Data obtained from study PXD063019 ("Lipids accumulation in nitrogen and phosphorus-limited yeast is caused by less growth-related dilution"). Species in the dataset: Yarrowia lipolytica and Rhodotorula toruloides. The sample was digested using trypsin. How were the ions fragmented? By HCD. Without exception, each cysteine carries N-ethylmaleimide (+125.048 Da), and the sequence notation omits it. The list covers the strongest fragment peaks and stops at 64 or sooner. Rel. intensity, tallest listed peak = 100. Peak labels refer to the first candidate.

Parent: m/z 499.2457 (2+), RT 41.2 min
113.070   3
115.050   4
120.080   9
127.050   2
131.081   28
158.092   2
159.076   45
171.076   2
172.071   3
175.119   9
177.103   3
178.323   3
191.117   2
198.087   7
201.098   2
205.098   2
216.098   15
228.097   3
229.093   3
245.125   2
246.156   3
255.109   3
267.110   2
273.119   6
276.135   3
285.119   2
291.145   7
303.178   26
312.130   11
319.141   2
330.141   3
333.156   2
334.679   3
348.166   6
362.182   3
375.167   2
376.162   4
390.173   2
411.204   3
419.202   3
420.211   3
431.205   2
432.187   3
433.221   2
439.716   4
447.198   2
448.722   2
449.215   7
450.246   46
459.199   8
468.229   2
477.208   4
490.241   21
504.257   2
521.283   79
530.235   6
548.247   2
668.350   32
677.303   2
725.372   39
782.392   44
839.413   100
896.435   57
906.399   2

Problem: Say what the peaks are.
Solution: 175.119 is y1+ +R, 246.156 is y2+ +A, 303.178 is y3+ +G, 450.246 is y4+ +F, 521.283 is y5+ +A, 668.350 is y6+ +F, 334.679 is y6++, 725.372 is y7+ +G, 782.392 is y8+ +G, 839.413 is y9+ +G, 420.211 is y9++, 896.435 is y10+ +G, 448.722 is y10++, 159.076 is b2+ +TG, 216.098 is b3+ +G, 273.119 is b4+ +G, 330.141 is b5+ +G, 477.208 is b6+ +F, 548.247 is b7+ +A, 158.092 is y1-NH3+, 433.221 is y4-NH3+, 504.257 is y5-NH3+, 198.087 is b3-H2O+, 255.109 is b4-H2O+, 312.130 is b5-H2O+, 459.199 is b6-H2O+, 530.235 is b7-H2O+, 677.303 is b8-H2O+, 131.081 is a2+, 245.125 is a4+, 449.215 is a6+, 490.241 is p-H2O++, 115.050 is int. GG, 172.071 is int. GGG, 177.103 is int. GF-CO, 205.098 is int. GF, 229.093 is int. GGGG, 276.135 is int. GFA, 319.141 is int. GGGF, 333.156 is int. GGFA, 120.080 is Imm-F

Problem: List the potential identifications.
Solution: {"TGGGGFAFGAR": "99%"}

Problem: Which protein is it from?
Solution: BY PROTMAP: gi|472587995|gb|EMS25491.1| mitochondrial ribosomal small-subunit protein Mrp51 [Rhodosporidium toruloides NP11] gi|647401502|emb|CDR47792.1| RHTO0S15e01926g1_1 [Rhodosporidium toruloides] (FGENESH: predicted gene_7.453, A0A0K3CHU2, Rhodotorula toruloides), residues 481 to 491.

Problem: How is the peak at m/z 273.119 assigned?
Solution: m/z 273.119 corresponds to b4+, i.e. the first 4 residues (TGGG), charge 1+.

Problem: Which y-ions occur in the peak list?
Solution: y1, y2, y3, y4, y5, y6, y7, y8, y9 and y10.

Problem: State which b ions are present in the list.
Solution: b2, b3, b4, b5, b6 and b7.